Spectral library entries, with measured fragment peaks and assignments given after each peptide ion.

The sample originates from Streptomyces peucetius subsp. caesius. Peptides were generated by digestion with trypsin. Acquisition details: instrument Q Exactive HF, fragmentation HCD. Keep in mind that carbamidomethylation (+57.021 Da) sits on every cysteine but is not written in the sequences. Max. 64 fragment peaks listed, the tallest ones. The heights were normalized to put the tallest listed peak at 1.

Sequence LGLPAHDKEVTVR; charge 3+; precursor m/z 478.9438
110.072 (0.367) [imm(H)]
129.103 (0.695)
141.102 (0.107)
143.118 (0.171) [a2]
158.093 (0.075) [y1-17]
158.778 (0.045)
166.437 (0.041)
171.113 (0.188) [b2]
173.129 (0.296) [int(VT-28)]
175.119 (0.261) [y1]
180.203 (0.037)
183.149 (0.266) [int(LP-28)]
187.072 (0.049)
201.124 (0.059) [int(VT)]
209.102 (0.049) [int(AH)]
211.144 (0.066) [int(LP)]
213.086 (0.077)
224.850 (0.162)
253.093 (0.146) [int(HD)]
278.642 (0.038)
301.518 (0.085)
306.119 (0.050)
306.154 (0.081) [int(PAH)]
355.163 (0.075)
375.235 (0.067) [y3]
383.642 (0.044)
384.545 (0.088) [y10^3+]
402.280 (0.049)
404.225 (0.061)
421.182 (0.096) [int(PAHD)]
433.068 (0.041)
474.303 (0.160) [y4]
492.268 (0.394) [y8^2+]
498.734 (0.123)
503.293 (0.139)
527.784 (0.129) [y9^2+]
532.776 (0.063)
576.313 (1.000) [y10^2+]
602.362 (0.056)
603.349 (0.137) [y5]
661.368 (0.132) [y12^2+]
683.325 (0.057)
731.441 (0.255) [y6]
735.454 (0.070)
784.384 (0.065)
846.465 (0.351) [y7]
863.525 (0.059)
899.411 (0.067)
983.522 (0.084) [y8]
984.512 (0.061)
996.467 (0.129)
1054.574 (0.084) [y9]
1151.612 (0.100) [y10]
1336.238 (0.061)
Posterior probability: 99%

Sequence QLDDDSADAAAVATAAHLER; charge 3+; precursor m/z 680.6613
155.081 (0.094) [int(AT-18)]
159.077 (0.102) [int(SA)]
171.149 (0.122)
173.092 (0.092) [int(AT)]
175.119 (0.312) [y1]
185.057 (0.137) [int(DS-18)]
185.164 (0.113)
187.072 (0.125) [int(AD)]
197.128 (0.465)
199.179 (0.099)
203.066 (0.089) [int(DS)]
207.114 (0.125)
214.155 (0.239) [a2]
219.114 (0.107)
224.399 (0.401)
225.123 (0.169) [b2-17]
231.061 (0.215) [int(DD)]
235.108 (0.107)
258.110 (0.146) [int(ADA)]
270.109 (0.106)
274.104 (0.131) [int(DSA)]
301.514 (0.158)
304.161 (0.224) [y2]
306.143 (0.089)
328.076 (0.112)
329.144 (0.120) [int(ADAA)]
340.151 (0.144) [b3-17]
417.247 (0.152) [y3]
455.176 (0.094) [b4-17]
457.179 (0.100)
492.701 (0.118)
496.299 (0.129)
554.301 (0.260) [y4]
581.327 (0.096)
594.358 (0.092)
622.356 (0.091)
625.341 (0.335) [y5]
626.334 (0.122)
696.377 (0.314) [y6]
728.392 (0.260)
797.427 (0.623) [y7]
828.481 (0.092)
842.316 (0.143) [b8-18]
852.467 (0.245)
863.454 (0.146)
868.462 (1.000) [y8]
871.475 (0.277)
891.469 (0.274)
900.449 (0.131)
913.347 (0.125) [b9-18]
919.987 (0.099)
920.500 (0.140)
952.547 (0.175)
967.535 (0.365) [y9]
968.522 (0.176)
984.392 (0.103) [b10-18]
1038.578 (0.463) [y10]
1039.561 (0.202)
1055.434 (0.153) [b11-18]
1056.417 (0.157) [b11-17]
1109.598 (0.263) [y11]
1217.682 (0.096)
1266.838 (0.090)
1946.939 (0.105)
Posterior probability: 99%

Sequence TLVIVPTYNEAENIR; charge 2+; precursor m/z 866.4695
120.081 (0.029)
129.102 (0.032)
134.058 (0.040)
134.071 (0.017)
136.076 (0.044) [imm(Y)]
159.092 (0.068)
169.097 (0.026)
169.134 (0.020)
171.113 (0.053)
175.119 (0.080) [y1]
181.098 (0.017)
185.165 (0.092) [int(LV-28)]
187.144 (0.202) [a2]
197.128 (0.020) [b2-18]
199.109 (0.040)
201.124 (0.023)
213.160 (0.125) [int(LV)]
215.139 (0.471) [b2]
226.119 (0.021)
238.119 (0.018)
244.166 (0.019)
269.187 (0.070)
296.197 (0.130) [b3-18]
301.528 (0.020)
301.625 (0.017)
314.208 (0.630) [b3]
368.254 (0.023)
385.282 (0.023)
395.263 (0.023)
399.296 (0.073) [a4]
402.245 (0.034) [y3]
409.281 (0.052) [b4-18]
413.275 (0.054)
416.225 (0.135)
427.292 (0.183) [b4]
498.361 (0.017)
508.347 (0.019) [b5-18]
529.310 (0.028)
602.330 (0.045) [y5]
603.791 (0.067) [y10^2+]
666.368 (0.065)
673.823 (0.023)
731.365 (0.025) [y6]
781.400 (0.018)
815.383 (0.029)
845.412 (0.026) [y7]
913.440 (0.019)
1008.484 (0.043) [y8]
1019.486 (0.019)
1060.502 (0.026)
1109.511 (0.036) [y9]
1160.567 (0.018)
1161.567 (0.039)
1162.549 (0.032)
1188.567 (0.041) [y10-18]
1189.566 (0.048) [y10-18 M+1]
1190.547 (0.019)
1206.575 (1.000) [y10]
1288.624 (0.017) [y11-17]
1305.649 (0.147) [y11]
1345.635 (0.019)
1346.630 (0.043)
1418.718 (0.080) [y12]
1532.713 (0.034)
Posterior probability: 99%

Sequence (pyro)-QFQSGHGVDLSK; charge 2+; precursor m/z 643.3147
101.072 (0.232) [imm(Q)]
101.108 (0.043) [imm(K)]
110.072 (0.287) [imm(H)]
112.087 (0.054)
120.081 (0.074) [imm(F)]
129.102 (0.588) [y1-18]
129.113 (0.044)
130.087 (0.245) [y1-17]
141.103 (0.124)
143.118 (0.050)
147.113 (0.398) [y1]
158.093 (0.059)
159.077 (0.043)
159.092 (0.052)
171.113 (0.073)
175.119 (0.353)
179.049 (0.054)
183.113 (0.049)
185.092 (0.046)
185.166 (0.125)
199.108 (0.056)
201.123 (0.042)
213.160 (0.163)
216.134 (0.111) [y2-18]
225.437 (0.084)
226.155 (0.162)
231.114 (0.158) [a2]
234.145 (0.361) [y2]
244.166 (1.000)
246.156 (0.060)
259.108 (0.122) [b2]
272.124 (0.043) [int(GVD)]
272.175 (0.122)
276.134 (0.047)
284.126 (0.042)
300.171 (0.534)
301.515 (0.043)
303.178 (0.099)
343.236 (0.133)
347.229 (0.173) [y3]
387.167 (0.153) [b3]
409.185 (0.062) [int(HGVD)]
432.236 (0.460)
450.235 (0.052) [y9^2+]
462.256 (0.089) [y4]
506.255 (0.042)
513.211 (0.068) [b5-18]
553.234 (0.057)
561.318 (0.043)
618.346 (0.182) [y6]
634.307 (0.049) [p-18^2+]
640.287 (0.116) [a6]
668.279 (0.117) [b6]
725.301 (0.104) [b7]
755.402 (0.078) [y7]
796.373 (0.051)
812.423 (0.098) [y8]
899.450 (0.108) [y9]
921.390 (0.047) [b9-18]
922.370 (0.078) [b9-17]
939.393 (0.323) [b9]
946.510 (0.060)
973.469 (0.110)
1052.479 (0.064) [b10]
Posterior probability: 99%

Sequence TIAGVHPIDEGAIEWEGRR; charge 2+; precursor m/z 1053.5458
175.119 (1.000) [y1]
185.129 (0.126) [int(IA)]
187.144 (0.164) [a2]
215.139 (0.113) [b2]
224.675 (0.094)
343.199 (0.135) [b4]
388.239 (0.404) [y3]
414.270 (0.160) [a5]
424.256 (0.098) [b5-18]
442.264 (0.143) [b5]
463.230 (0.160) [int(HPID)]
534.308 (0.102)
551.332 (0.351) [a6]
558.335 (0.102)
561.315 (0.185) [b6-18]
579.326 (0.667) [b6]
686.339 (0.091) [y5-17]
703.363 (0.221) [y5]
728.440 (0.112)
764.381 (0.193) [y13^2+]
824.404 (0.107) [y14-17^2+]
832.913 (0.213) [y14^2+]
868.466 (0.166)
892.506 (0.109)
904.490 (0.852) [b9]
917.459 (0.092)
925.477 (0.096)
925.972 (0.167)
946.476 (0.125) [y17^2+]
961.491 (0.133)
975.496 (0.118)
994.535 (0.089)
1023.518 (0.090)
1028.490 (0.189)
1031.535 (0.260)
1033.540 (0.167) [b10]
1044.539 (0.333) [p-18^2+]
1045.033 (0.610) [p-17^2+]
1046.501 (0.195)
1049.575 (0.647)
1055.618 (0.558)
1056.531 (0.137) [y9-17]
1073.545 (0.206) [y9]
1148.649 (0.354)
1184.575 (0.186) [y10-18]
1185.565 (0.208) [y10-17]
1202.594 (0.802) [y10]
1276.745 (0.143)
1277.749 (0.169)
1309.630 (0.108)
1353.650 (0.139)
1371.654 (0.204)
1390.770 (0.119)
1391.780 (0.170)
1403.721 (0.176) [b14]
1462.798 (0.124)
1467.736 (0.160)
1509.750 (0.113) [y13-18]
1510.737 (0.299) [y13-17]
1527.761 (0.321) [y13]
1528.743 (0.189)
1647.803 (0.090) [y14-17]
1718.843 (0.169) [b16]
1931.960 (0.233) [b18]
Posterior probability: 99%

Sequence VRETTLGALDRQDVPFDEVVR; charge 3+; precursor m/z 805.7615
175.119 (0.497) [y1]
201.431 (0.060)
201.513 (0.060)
201.534 (0.062)
217.133 (0.055)
239.151 (0.309) [b2-17]
256.176 (0.096) [b2]
256.202 (0.418)
257.161 (0.084) [y2-17]
274.188 (0.077) [y2]
284.197 (0.206)
301.501 (0.089)
360.156 (0.118) [int(PFD)]
373.256 (0.219) [y3]
383.265 (0.074)
385.219 (0.058) [b3]
400.193 (0.055) [int(DRQ)]
431.228 (0.076) [y7^2+]
440.288 (0.059)
470.767 (0.061)
489.197 (0.065) [int(PFDE)]
502.299 (0.744) [y4]
606.839 (0.149) [b11^2+]
617.326 (0.069) [y5]
670.869 (0.060) [b12^2+]
671.847 (0.062) [y11-17^2+]
679.873 (0.055)
680.357 (0.356) [y11^2+]
692.387 (0.054)
700.395 (0.085) [b6]
706.372 (0.065)
714.378 (0.057)
719.871 (0.060) [b13-17^2+]
728.382 (1.000) [b13^2+]
764.396 (0.094) [y6]
777.918 (0.260) [b14^2+]
791.080 (0.163)
799.758 (0.125) [p-18^3+]
800.081 (0.189) [p-17^3+]
828.456 (0.100) [b8]
858.428 (0.106)
858.944 (0.059)
861.447 (0.481) [y7]
929.472 (0.295)
930.459 (0.134)
940.523 (0.182)
957.494 (0.494) [b17^2+]
960.516 (0.631) [y8]
1016.035 (0.066) [y18^2+]
1022.011 (0.262) [b18^2+]
1028.534 (0.107)
1056.564 (0.341) [b10]
1071.548 (0.102) [b19^2+]
1075.546 (0.095) [y9]
1080.549 (0.161) [y19^2+]
1081.053 (0.248) [y19^2+ M+1]
1099.578 (0.096)
1107.569 (0.056)
1121.085 (0.097) [b20^2+]
1203.598 (0.105) [y10]
1227.633 (0.183)
1326.709 (0.125)
1438.744 (0.060) [b13-17]
1439.720 (0.057)
Posterior probability: 99%